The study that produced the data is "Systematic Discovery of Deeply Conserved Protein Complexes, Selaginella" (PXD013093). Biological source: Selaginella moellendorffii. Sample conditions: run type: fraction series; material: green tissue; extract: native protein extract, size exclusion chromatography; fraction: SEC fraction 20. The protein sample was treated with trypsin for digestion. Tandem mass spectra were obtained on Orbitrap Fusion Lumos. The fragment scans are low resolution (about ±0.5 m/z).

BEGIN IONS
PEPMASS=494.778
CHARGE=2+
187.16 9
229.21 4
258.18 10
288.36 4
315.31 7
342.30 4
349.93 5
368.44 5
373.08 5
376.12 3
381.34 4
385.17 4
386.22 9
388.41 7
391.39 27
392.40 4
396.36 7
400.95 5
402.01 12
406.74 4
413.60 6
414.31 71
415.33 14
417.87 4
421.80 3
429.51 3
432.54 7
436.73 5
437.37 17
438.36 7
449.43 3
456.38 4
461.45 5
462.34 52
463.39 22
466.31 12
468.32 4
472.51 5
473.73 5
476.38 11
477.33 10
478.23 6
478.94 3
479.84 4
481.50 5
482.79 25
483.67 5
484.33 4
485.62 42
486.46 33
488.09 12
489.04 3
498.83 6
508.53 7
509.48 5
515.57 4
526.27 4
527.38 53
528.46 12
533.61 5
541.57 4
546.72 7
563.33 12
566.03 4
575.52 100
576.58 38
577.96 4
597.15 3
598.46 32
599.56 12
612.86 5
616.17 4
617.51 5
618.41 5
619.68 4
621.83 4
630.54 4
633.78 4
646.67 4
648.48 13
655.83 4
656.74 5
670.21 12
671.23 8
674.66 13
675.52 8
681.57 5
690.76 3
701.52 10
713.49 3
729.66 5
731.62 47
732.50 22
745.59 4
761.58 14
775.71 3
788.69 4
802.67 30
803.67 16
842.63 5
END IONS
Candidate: DAAGVLAPFK
Estimated probability: 0.99
Modified residues: none; Formula: C46H73N11O13; Calculated monoisotopic mass: 987.5389 Da; Bonds covered: 8 of 9; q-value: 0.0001; Neutral mass: 987.541 Da
Annotation:
187.16  b2
258.18  b3
315.31  b4
391.39  y3
392.40  y3 isotope
396.36  b5-H2O
402.01  y8++
414.31  b5
415.33  b5 isotope
437.37  y9++
462.34  y4
463.39  y4 isotope
485.62  p-H2O++
527.38  b6
528.46  b6 isotope
575.52  y5
576.58  y5 isotope
598.46  b7
599.56  b7 isotope
674.66  y6
731.62  y7
732.50  y7 isotope
802.67  y8
803.67  y8 isotope
842.63  b9